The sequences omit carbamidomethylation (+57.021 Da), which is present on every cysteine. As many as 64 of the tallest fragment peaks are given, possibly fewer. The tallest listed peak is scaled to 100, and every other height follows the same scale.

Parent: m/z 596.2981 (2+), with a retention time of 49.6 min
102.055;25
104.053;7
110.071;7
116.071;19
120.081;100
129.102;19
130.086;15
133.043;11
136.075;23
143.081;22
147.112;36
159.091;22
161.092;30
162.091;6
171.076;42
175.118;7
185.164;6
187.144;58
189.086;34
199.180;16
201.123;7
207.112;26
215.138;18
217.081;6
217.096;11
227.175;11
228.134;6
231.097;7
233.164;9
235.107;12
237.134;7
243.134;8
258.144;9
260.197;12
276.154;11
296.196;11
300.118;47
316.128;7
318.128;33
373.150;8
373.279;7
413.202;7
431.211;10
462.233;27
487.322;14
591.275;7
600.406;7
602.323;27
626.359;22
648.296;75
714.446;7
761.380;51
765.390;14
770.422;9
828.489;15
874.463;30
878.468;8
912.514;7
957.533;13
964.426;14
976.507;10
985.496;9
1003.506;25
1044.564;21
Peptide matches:
  STELLGEWEK - high, 99%
Formula: C53H82N12O19
Mass error: -0.2 ppm
Matched intensity: 53%
Backbone bonds with an ion: 8 of 9
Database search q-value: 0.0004
Measured neutral mass: 1190.582 Da
Peak assignments: 147.11 = y1+, 276.15 = y2+, 462.23 = y3+, 591.28 = y4+, 648.30 = y5+, 761.38 = y6+, 874.46 = y7+, 1003.51 = y8+, 189.09 = b2+, 318.13 = b3+, 431.21 = b4+, 129.10 = y1-H2O+, 130.09 = y1-NH3+, 258.14 = y2-H2O+, 985.50 = y8-H2O+, 171.08 = b2-H2O+, 300.12 = b3-H2O+, 413.20 = b4-H2O+, 161.09 = a2+, 199.18 = int LL-CO, 215.14 = int EL-CO, 227.18 = int LL, 231.10 = int TE, 243.13 = int EL, 316.13 = int EW, 373.15 = int GEW, 102.06 = imm(E), 159.09 = imm(W)

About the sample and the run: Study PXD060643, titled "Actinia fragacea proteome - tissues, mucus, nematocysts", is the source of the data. Taxonomy: Actinia fragacea. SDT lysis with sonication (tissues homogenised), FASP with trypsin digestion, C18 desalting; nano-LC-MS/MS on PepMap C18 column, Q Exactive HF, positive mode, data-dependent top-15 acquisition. Sample conditions: material: nematocysts; extract: SDT buffer protein extract, trypsin digest. Proteins were digested with trypsin. Instrument used: Q Exactive HF.